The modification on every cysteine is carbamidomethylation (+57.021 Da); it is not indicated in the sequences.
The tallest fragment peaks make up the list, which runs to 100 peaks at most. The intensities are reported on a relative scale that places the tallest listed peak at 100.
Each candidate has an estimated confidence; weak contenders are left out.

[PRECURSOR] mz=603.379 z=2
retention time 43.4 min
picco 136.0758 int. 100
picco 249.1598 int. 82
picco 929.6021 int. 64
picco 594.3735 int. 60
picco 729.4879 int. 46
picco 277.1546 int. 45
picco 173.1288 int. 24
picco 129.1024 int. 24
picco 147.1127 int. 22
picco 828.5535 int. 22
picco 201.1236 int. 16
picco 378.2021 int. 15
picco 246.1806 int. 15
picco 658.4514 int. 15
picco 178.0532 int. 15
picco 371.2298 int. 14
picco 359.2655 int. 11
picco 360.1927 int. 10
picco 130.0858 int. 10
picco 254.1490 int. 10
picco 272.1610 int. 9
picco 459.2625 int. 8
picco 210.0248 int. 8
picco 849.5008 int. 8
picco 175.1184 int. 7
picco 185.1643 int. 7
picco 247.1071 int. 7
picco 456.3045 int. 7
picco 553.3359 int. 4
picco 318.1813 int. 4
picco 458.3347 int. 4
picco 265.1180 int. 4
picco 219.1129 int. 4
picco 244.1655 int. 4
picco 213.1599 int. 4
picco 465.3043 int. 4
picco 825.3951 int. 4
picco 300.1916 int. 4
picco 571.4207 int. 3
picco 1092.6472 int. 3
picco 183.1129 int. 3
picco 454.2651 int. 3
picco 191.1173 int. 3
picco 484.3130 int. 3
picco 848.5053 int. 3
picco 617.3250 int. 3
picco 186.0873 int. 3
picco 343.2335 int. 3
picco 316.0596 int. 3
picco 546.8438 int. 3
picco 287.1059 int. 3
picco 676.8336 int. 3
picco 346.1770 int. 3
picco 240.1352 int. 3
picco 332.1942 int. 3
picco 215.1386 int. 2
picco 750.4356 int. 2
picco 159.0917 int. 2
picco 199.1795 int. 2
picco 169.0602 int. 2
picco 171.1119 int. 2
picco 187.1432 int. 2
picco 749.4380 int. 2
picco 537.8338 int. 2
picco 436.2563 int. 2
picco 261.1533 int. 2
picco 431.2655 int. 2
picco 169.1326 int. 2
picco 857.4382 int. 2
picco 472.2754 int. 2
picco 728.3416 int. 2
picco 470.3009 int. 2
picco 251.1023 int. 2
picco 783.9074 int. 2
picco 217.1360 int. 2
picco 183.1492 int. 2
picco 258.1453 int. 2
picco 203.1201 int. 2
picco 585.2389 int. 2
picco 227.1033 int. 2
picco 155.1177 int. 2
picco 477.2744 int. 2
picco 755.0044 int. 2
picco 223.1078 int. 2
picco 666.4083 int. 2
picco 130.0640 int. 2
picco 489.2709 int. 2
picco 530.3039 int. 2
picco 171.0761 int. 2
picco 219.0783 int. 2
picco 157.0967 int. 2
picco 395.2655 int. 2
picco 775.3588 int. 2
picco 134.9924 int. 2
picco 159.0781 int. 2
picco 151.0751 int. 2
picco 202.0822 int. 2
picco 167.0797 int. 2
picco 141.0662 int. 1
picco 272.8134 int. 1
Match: LYTVASLVIVK
ID confidence: firm
Mods: none; Intensity explained: 80%; Backbone bonds with an ion: 10 of 10; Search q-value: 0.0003; Protein's organism: Dictyostelium discoideum
Marked peaks:
129.1024 → y1-18
130.0858 → y1-17
136.0758 → Imm-Y
141.0662 → int. AS-18
147.1127 → y1
159.0781 → int. AS
171.1119 → int. VA
173.1288 → int. TV-28
183.1129 → int. TV-18
185.1643 → int. LV-28
201.1236 → int. TV
213.1599 → int. LV
240.1352 → int. VAS-18
246.1806 → y2
247.1071 → int. YT-18
249.1598 → a2
254.1490 → int. TVA-18
258.1453 → int. VAS
265.1180 → int. YT
272.1610 → int. TVA
277.1546 → b2
300.1916 → int. SLV
359.2655 → y3
360.1927 → b3-18
371.2298 → int. VASL
378.2021 → b3
456.3045 → y9-18^2+
458.3347 → y4
459.2625 → b4-18
465.3043 → y9^2+
477.2744 → b4
530.3039 → b5-18
537.8338 → y10-18^2+
546.8438 → y10^2+
571.4207 → y5
594.3735 → precursor-18^2+
617.3250 → b6-18
658.4514 → y6
729.4879 → y7
828.5535 → y8
929.6021 → y9

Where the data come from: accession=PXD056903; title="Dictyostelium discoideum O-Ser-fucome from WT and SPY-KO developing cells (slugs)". The sample comes from Dictyostelium discoideum. Recorded for this sample: strain: AX3; genotype: wild type; treatment: immunoprecipitation with anti-O-Ser-fucose antibody; extract: anti-FOS immunoprecipitate. Protein digestion was performed with trypsin. The measurements used Q Exactive Plus as the mass spectrometer and HCD for fragmentation.